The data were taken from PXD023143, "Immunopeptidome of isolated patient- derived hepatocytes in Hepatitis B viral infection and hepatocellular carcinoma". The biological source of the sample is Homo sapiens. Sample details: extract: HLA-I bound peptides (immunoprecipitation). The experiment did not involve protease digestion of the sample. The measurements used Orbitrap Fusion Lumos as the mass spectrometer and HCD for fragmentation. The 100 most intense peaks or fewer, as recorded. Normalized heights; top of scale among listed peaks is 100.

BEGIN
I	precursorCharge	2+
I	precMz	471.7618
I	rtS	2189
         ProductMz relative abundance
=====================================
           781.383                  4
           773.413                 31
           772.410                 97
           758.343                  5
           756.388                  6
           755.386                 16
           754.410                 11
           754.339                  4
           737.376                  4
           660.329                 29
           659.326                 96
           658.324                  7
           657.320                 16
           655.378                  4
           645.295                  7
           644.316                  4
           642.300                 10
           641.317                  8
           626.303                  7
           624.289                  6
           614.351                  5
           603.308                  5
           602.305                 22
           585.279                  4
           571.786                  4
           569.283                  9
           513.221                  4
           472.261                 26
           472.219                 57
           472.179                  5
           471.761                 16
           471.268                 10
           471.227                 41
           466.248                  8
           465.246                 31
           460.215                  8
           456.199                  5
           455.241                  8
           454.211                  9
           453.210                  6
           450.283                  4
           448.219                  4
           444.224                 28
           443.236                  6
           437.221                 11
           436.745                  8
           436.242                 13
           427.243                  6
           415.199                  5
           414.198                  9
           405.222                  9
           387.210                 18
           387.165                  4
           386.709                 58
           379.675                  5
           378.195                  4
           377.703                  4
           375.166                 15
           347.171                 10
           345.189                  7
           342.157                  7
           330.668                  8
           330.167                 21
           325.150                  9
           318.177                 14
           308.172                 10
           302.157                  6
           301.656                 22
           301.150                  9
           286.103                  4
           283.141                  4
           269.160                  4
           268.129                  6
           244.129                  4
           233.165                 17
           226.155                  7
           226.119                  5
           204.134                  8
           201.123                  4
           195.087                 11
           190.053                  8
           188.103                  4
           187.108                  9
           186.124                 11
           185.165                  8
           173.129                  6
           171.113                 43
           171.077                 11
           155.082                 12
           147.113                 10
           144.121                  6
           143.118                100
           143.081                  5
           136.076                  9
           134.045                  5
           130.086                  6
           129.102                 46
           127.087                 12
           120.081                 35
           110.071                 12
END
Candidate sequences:
  AVIGHFNGK | 0.99
Chemical formula: C43H67N13O11
Theoretical neutral mass: 941.5083 Da
Precursor error: +0.8 ppm
Cleavages seen: 8 of 8
Source protein: RNA-binding motif, single-stranded-interacting protein 1 (RBMS1, P29558)
Location: 196-204
Measured neutral mass: 941.509 Da
Peaks accounted for: 110.071: immonium H, 120.081: immonium F, 129.102: y1-H2O, 130.086: y1-NH3, 143.118: a2, 144.121: a2+i, 147.113: y1, 171.113: b2, 186.124: y2-H2O, 187.108: y2-NH3, 195.087: internal GH, 204.134: y2, 301.150: y3-NH3, 301.656: y5^2, 302.157: y5^2+i, 308.172: internal IGH, 318.177: y3, 330.167: y6^2, 330.668: y6^2+i, 342.157: internal GHF, 378.195: y7-NH3^2, 386.709: y7^2, 387.210: y7^2+i, 436.242: y8^2, 436.745: y8^2+i, 448.219: y4-NH3, 455.241: internal IGHF, 456.199: internal GHFN, 465.246: y4, 466.248: y4+i, 471.761: p^2, 585.279: y5-NH3, 602.305: y5, 603.308: y5+i, 642.300: y6-NH3, 659.326: y6, 660.329: y6+i, 755.386: y7-NH3, 756.388: y7-NH3+i, 772.410: y7, 773.413: y7+i